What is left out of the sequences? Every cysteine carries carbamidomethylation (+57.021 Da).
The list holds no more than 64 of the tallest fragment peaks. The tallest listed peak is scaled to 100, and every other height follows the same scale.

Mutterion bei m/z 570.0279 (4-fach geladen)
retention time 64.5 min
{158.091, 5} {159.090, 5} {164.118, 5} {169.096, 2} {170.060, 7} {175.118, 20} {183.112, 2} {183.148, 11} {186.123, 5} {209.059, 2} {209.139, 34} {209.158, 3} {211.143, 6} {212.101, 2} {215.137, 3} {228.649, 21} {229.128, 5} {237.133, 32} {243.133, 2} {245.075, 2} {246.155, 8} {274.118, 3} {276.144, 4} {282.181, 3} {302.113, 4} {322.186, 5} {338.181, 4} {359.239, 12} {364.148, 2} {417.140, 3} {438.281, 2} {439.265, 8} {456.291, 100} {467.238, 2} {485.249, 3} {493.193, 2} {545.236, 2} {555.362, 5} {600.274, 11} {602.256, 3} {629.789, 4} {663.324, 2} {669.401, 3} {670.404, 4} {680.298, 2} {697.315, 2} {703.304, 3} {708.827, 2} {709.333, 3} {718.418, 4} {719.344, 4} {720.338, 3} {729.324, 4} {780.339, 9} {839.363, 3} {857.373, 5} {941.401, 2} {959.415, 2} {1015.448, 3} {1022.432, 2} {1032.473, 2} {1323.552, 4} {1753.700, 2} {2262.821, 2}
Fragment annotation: 175.118 y1; 246.155 y2; 359.239 y3; 456.291 y4; 228.649 y4 2+; 555.362 y5; 718.418 y6; 237.133 b2; 338.181 b3; 485.249 b4; 600.274 b5; 729.324 b6; 857.373 b7; 1015.448 b9; 629.789 b11 2+; 780.339 b13 2+; 158.091 y1-NH3; 229.128 y2-NH3; 438.281 y4-H2O; 439.265 y4-NH3; 467.238 b4-H2O; 839.363 b7-H2O; 941.401 b8-NH3; 209.139 a2; 183.148 internal PL-CO; 186.123 internal GK; 211.143 internal PL; 245.075 internal DE; 274.118 internal DW-CO; 282.181 internal PLA; 302.113 internal DW; 364.148 internal TFD; 417.140 internal DWD; 493.193 internal TFDE; 545.236 internal KDWD; 159.090 imm. W
Suggested sequence: HVTFDEQTGKDWDYVPLAR
Confidence: almost certain, 99%
Mods: none
Molecular formula: C103H149N27O32
Calculated monoisotopic mass: 2276.0862 Da
Precursor mass error: -1.6 ppm
Share of listed intensity explained: 82%
Bond coverage: 14 of 18
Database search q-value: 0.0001
Observed mass: 2276.082 Da

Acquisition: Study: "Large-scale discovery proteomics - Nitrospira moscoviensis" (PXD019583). Species of origin: Nitrospira moscoviensis. Sample conditions: run type: fraction series; strain: M-1; genome: NZ_CP011801.1; material: cells; medium: NOB mineral salts medium with nitrite; setting: membrane bioreactor, steady state; extract: soluble protein fraction, high pH reversed-phase fractionated; fraction: high pH fraction 4. Protein cleavage by trypsin. Recorded on Q Exactive.